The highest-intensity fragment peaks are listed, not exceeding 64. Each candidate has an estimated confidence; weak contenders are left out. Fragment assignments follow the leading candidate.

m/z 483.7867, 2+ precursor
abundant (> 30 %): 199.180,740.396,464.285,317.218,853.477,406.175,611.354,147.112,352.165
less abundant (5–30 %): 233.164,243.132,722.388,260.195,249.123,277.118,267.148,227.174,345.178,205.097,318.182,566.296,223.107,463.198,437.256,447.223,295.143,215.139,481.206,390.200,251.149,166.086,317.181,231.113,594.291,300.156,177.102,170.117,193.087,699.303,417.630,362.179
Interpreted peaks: y1 +K (147.112), y2 +L (260.195), y3 +G (317.218), y4 +F (464.285), y5 +F (611.354), y6 +E (740.396), y7 +L (853.477), b2 +IL (227.174), y6-H2O (722.388), a2 (199.180), int FG-CO (177.102), int FG (205.097), int LE-CO (215.139), int LE (243.132), int EF-CO (249.123), int FF-CO (267.148), int EF (277.118), int FF (295.143), int FGL (318.182), int FFG (352.165), int LEF (390.200), int EFFG (481.206)
Peptide: ILEFFGLK
Confidence: 0.99
Modified residues: none | Chemical formula: C49H75N9O11 | Explained intensity: 75% | Cleavages seen: 7 of 7 | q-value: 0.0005 | Protein: Protein disulfide-isomerase (P4HB, P07237) | Taxon: Homo sapiens | Order taken from the database: none

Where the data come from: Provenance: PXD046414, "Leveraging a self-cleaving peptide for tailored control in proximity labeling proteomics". Species: Homo sapiens. The sample: material: cells; extract: streptavidin pull-down of biotinylated proteins. Protease: trypsin. Spectrometer: Q Exactive HF. Charge deconvolution was applied to those fragments whose charge was readable.